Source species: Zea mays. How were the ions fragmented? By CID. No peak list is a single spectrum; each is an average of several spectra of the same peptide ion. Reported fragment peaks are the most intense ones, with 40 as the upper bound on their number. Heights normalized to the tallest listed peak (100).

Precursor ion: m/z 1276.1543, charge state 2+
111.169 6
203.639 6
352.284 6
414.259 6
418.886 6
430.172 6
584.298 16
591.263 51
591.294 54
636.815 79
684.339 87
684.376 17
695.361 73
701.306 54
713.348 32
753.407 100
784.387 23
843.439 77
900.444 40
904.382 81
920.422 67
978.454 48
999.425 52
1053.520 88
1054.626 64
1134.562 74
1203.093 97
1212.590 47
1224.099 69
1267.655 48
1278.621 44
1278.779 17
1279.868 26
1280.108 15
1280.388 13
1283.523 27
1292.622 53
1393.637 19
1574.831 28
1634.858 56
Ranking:
- LVAYHEAGHALVGALMPEYDPVAK	0.90
Cleavages seen: 8 of 23 | Order taken from the database: L1-A3, Y4-H5, G8-H9, A10-A14, L15-D20, P21-A23
Ion assignments: 414.259 [y4], 1134.562 [y21^2], 584.298 [b5], 713.348 [b6], 784.387 [b7], 978.454 [b9], 695.361 [b14^2], 1203.093 [b23^2], 900.444 [y8-H2O], 636.815 [y12-H2O^2], 1267.655 [precursor-NH3^2], 701.306 [int PEYDPV]